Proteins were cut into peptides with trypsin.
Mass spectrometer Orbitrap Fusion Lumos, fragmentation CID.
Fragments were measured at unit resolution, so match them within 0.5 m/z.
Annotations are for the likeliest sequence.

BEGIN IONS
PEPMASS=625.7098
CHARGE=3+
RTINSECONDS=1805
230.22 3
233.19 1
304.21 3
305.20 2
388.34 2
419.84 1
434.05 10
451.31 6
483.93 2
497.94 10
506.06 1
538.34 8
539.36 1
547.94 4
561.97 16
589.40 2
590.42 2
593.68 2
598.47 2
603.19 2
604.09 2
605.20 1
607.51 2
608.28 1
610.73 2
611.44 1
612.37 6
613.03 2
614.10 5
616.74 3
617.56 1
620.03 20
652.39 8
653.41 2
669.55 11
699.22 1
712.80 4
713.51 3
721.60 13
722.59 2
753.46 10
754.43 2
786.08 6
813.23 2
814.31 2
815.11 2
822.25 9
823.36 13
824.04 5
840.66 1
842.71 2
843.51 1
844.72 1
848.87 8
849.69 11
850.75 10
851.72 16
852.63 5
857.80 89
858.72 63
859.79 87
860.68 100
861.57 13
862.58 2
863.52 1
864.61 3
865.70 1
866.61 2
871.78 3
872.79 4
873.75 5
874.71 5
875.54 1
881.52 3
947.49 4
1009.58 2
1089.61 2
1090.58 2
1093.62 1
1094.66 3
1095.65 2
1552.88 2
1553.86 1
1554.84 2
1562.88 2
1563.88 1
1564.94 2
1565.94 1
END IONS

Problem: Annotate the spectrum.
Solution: {"451.31": "y1", "538.34": "y2", "652.39": "y3", "753.46": "y4", "881.52": "y5", "1009.58": "y6", "721.60": "y7²⁺", "434.05": "b2²⁺", "497.94": "b3²⁺", "561.97": "b4²⁺", "612.37": "b5²⁺", "669.55": "b6²⁺", "620.03": "prec-H2O³⁺", "539.36": "y2 iso1", "653.41": "y3 iso1", "754.43": "y4 iso1"}

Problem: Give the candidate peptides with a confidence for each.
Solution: [+304.2071]-EK[+304.2071]QQTNSK[+304.2071] (0.99)

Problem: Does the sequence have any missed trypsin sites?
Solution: n = 1; after K2.

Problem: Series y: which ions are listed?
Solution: y1, y2, y3, y4, y5, y6 and y7.

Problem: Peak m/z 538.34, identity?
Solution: The peak at m/z 538.34 is y2: the last 2 residues (SK), charge 1+.

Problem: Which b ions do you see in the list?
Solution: b2, b3, b4, b5 and b6.